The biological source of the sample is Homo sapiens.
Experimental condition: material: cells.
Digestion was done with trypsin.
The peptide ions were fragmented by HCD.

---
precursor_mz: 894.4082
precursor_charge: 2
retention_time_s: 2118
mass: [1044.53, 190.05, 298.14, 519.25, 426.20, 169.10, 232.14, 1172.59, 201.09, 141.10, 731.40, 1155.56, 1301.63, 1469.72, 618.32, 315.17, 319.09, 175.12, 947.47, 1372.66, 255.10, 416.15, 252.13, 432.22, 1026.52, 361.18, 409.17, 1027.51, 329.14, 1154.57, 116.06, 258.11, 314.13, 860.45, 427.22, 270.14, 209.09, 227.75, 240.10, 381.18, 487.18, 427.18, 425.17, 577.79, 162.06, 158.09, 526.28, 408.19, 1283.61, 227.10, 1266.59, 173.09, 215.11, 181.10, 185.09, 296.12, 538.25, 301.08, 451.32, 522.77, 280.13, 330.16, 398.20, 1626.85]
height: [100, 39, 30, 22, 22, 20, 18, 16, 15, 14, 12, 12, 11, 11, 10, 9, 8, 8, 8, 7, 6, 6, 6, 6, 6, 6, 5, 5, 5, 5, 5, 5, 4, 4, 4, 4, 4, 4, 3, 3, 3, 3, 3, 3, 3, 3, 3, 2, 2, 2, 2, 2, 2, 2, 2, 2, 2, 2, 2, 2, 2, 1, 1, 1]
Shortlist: {"[Acetyl]-M[Oxidation]EPAEQPSELVSAEGR": "99%"}
Modified residues: acetylation on the N-terminus and oxidation on M1; Theoretical neutral mass: 1786.8043 Da; Cleavages seen: 15 of 15; Species: Homo sapiens; Residues the ladder does not order: none
Marked peaks: 141.10 [internal PA-CO] | 158.09 [y1-NH3] | 162.06 [a1] | 169.10 [internal PA] | 173.09 [internal AE-CO] | 175.12 [y1] | 185.09 [internal PS] | 190.05 [b1] | 201.09 [internal AE] | 209.09 [internal EP-H2O] | 215.11 [y2-NH3] | 227.10 [internal EP] | 232.14 [y2] | 240.10 [internal EQ-H2O] | 255.10 [b2-CH4SO] | 258.11 [internal EQ] | 280.13 [internal EPA-H2O] | 296.12 [internal PSE-H2O] | 298.14 [internal EPA] | 301.08 [b2-H2O] | 314.13 [internal PSE] | 319.09 [b2] | 329.14 [internal AEQ] | 330.16 [internal SEL] | 361.18 [y3] | 416.15 [b3] | 426.20 [internal PAEQ] | 427.18 [internal EPAE] | 427.22 [internal PSEL] | 432.22 [y4] | 487.18 [b4] | 519.25 [y5] | 522.77 [y10²⁺] | 526.28 [internal PSELV] | 577.79 [y11-H2O²⁺] | 618.32 [y6] | 731.40 [y7] | 860.45 [y8] | 947.47 [y9] | 1026.52 [y10-H2O] | 1027.51 [y10-NH3] | 1044.53 [y10] | 1154.57 [y11-H2O] | 1155.56 [y11-NH3] | 1172.59 [y11] | 1283.61 [y12-H2O] | 1301.63 [y12] | 1372.66 [y13] | 1469.72 [y14]